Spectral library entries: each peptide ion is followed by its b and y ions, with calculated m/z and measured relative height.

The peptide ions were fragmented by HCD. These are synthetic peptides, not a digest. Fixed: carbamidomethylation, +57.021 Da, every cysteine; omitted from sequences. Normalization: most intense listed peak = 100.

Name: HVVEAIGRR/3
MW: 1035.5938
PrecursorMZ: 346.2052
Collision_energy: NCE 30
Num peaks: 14
175.119 26 y1
237.135 27 b2
251.166 4 y4 2+
286.685 30 y5 2+
336.203 6 b3
351.206 21 y6 2+
388.242 8 y3
400.741 100 y7 2+
450.275 89 y8 2+
465.246 7 b4
501.326 12 y4
536.283 8 b5
572.363 18 y5
701.405 14 y6

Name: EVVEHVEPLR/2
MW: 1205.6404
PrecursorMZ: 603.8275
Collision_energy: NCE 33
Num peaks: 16
175.119 44 y1
229.118 73 b2
288.203 5 y2
328.187 14 b3
375.716 84 y6 2+
385.256 65 y3
440.238 18 y7 2+
489.772 57 y8 2+
514.298 53 y4
539.306 19 y9 2+
613.367 97 y5
693.357 6 b6
750.426 100 y6
822.399 5 b7
879.468 71 y7
978.537 45 y8

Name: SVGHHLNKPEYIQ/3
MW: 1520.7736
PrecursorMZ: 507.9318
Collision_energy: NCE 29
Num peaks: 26
147.076 100 y1
187.108 19 b2
244.129 5 b3
260.160 11 y2
316.169 1 b6 2+
381.188 6 b4
437.238 3 b8 2+
446.232 1 y7 2+
485.764 1 b9 2+
518.247 13 b5
550.286 11 b10 2+
571.304 10 y9 2+
631.331 16 b6
631.817 63 b11 2+
639.833 3 y10 2+
649.319 4 y5
668.344 35 y11 2+
688.359 41 b12 2+
717.878 2 y12 2+
745.374 15 b7
777.414 1 y6
873.469 6 b8
891.457 4 y7
1004.541 3 y8
1099.564 1 b10
1141.600 4 y9

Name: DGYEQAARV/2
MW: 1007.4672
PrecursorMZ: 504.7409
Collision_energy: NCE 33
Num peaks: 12
118.086 1 y1
173.056 6 b2
274.187 11 y2
336.119 15 b3
345.224 22 y3
416.262 53 y4
418.717 2 y7 2+
465.162 4 b4
544.320 84 y5
673.363 100 y6
836.426 9 y7
893.448 1 y8

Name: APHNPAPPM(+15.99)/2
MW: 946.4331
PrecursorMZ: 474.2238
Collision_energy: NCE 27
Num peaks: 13
166.053 3 y1
259.130 2 b5 2+
263.106 41 y2
294.648 2 b6 2+
306.156 4 b3
343.174 17 b7 2+
360.159 100 y3
391.701 7 b8 2+
420.199 29 b4
517.252 9 b5
528.249 2 y5
588.289 53 b6
685.342 12 b7

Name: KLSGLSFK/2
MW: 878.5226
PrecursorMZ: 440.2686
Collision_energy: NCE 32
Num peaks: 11
147.113 24 y1
242.186 6 b2
294.181 24 y2
381.213 27 y3
494.297 4 y4
499.324 3 b5
551.319 14 y5
586.356 4 b6
638.351 100 y6
733.424 10 b7
751.435 74 y7

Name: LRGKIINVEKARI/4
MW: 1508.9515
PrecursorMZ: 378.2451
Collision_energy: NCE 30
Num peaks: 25
132.102 12 y1
228.158 8 b4 2+
244.171 11 y4 2+
270.192 12 b2
284.700 26 b5 2+
288.203 14 y2
327.214 8 b3
341.242 5 b6 2+
352.557 11 y9 3+
358.227 18 y6 2+
359.240 96 y3
398.264 12 b7 2+
415.248 57 y7 2+
447.798 16 b8 2+
455.309 100 b4
466.296 51 y12 3+
471.790 81 y8 2+
487.335 100 y4
528.332 19 y9 2+
568.393 29 b5
616.378 73 y5
681.477 14 b6
715.446 23 y6
795.520 7 b7
829.489 25 y7

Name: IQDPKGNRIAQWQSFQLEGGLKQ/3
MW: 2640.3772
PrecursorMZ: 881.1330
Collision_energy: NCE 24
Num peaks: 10
147.076 40 y1
242.150 40 b2
275.171 20 y2
357.177 60 b3
1006.029 20 b17 2+
1070.550 20 b18 2+
1127.572 20 b20 2+
1143.111 100 y20 2+
1184.114 40 b21 2+
1200.625 40 y21 2+

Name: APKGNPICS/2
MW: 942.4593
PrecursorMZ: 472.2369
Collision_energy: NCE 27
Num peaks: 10
106.050 7 y1
169.097 9 b2
266.081 100 y2
283.158 21 b6 2+
339.700 6 b7 2+
419.716 10 b8 2+
468.257 26 b5
476.217 9 y4
565.309 12 b6
678.393 94 b7

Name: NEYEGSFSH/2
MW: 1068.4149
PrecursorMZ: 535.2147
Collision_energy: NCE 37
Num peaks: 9
156.077 100 y1
243.109 53 y2
244.093 26 b2
390.177 13 y3
407.156 7 b3
477.209 6 y4
534.231 28 y5
663.273 14 y6
826.337 10 y7

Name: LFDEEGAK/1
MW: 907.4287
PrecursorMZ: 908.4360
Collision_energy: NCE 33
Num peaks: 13
147.113 32 y1
218.150 15 y2
261.160 24 b2
275.171 100 y3
376.187 47 b3
404.214 66 y4
505.229 13 b4
533.257 49 y5
634.272 8 b5
648.284 50 y6
691.293 7 b6
762.330 9 b7
795.352 22 y7

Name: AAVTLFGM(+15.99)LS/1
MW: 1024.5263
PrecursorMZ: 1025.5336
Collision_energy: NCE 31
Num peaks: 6
242.150 34 b3
343.198 100 b4
456.282 76 b5
570.259 57 y5
603.350 26 b6
807.407 43 b8

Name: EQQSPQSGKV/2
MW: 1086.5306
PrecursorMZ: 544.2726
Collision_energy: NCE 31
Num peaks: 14
118.086 6 y1
246.181 6 y2
258.108 29 b2
303.203 19 y3
308.177 10 y6 2+
351.693 2 y7 2+
386.167 8 b3
390.235 37 y4
415.722 3 y8 2+
473.199 3 b4
518.293 5 y5
615.346 100 y6
702.378 63 y7
830.437 35 y8